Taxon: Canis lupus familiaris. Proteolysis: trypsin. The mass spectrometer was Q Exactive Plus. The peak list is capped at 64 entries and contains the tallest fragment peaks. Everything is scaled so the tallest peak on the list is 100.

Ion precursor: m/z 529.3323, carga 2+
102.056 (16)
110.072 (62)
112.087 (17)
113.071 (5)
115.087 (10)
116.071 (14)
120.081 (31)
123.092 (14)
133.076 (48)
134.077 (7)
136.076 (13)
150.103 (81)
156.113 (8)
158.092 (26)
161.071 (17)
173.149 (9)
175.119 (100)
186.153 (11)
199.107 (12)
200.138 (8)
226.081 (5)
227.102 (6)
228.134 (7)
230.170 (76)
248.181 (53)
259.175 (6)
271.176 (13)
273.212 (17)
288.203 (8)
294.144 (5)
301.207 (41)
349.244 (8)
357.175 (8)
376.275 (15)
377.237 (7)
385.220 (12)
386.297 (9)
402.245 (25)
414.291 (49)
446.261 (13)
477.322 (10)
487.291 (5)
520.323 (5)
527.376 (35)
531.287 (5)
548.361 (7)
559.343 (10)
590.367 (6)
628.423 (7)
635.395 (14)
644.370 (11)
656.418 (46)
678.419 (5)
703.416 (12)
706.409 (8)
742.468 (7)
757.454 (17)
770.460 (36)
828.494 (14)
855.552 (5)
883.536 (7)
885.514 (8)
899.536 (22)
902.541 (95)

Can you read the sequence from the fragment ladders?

A neutral mass of 1056.650 Da follows from the precursor at m/z 529.3323 with charge 2+.

y ladder (C-terminus first), start = water + proton (19.018):
y1 175.119: +156.101 = R
y2 288.203: +113.084 = L/I
y3 402.245: +114.042 = N
y4 531.287: +129.042 = E
y5 644.370: +113.083 = L/I
y6 757.454: +113.084 = L/I
MH+ minus the last y ion: 300.20 = A with the terminal +229.16

b series, read from the N-terminus, beginning at a proton (1.007):
b1 301.207: +300.200 = A with the terminal +229.16
b2 414.291: +113.084 = L/I
b3 527.376: +113.085 = L/I
b4 656.418: +129.042 = E
b5 770.460: +114.042 = N
b6 883.536: +113.076 = L/I
From the final b ion to the whole peptide (MH+ minus water): 156.11 = R

So the match is [TMT6plex]-AILENLR, and its mass works out to 1056.649 Da. Caveat: nothing in these steps tells L from I.

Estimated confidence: almost certain, 99%
Interpreted peaks: {"175.119": "y1", "288.203": "y2", "402.245": "y3", "531.287": "y4", "644.370": "y5", "757.454": "y6", "301.207": "b1", "414.291": "b2", "527.376": "b3", "656.418": "b4", "770.460": "b5", "883.536": "b6", "158.092": "y1-NH3", "271.176": "y2-NH3", "385.220": "y3-NH3", "273.212": "a1", "386.297": "a2", "628.423": "a4", "742.468": "a5", "855.552": "a6", "520.323": "precursor-H2O²⁺", "357.175": "LEN internal", "102.056": "imm(E)", "112.087": "imm(R-NH3)", "230.170": "intact tag"}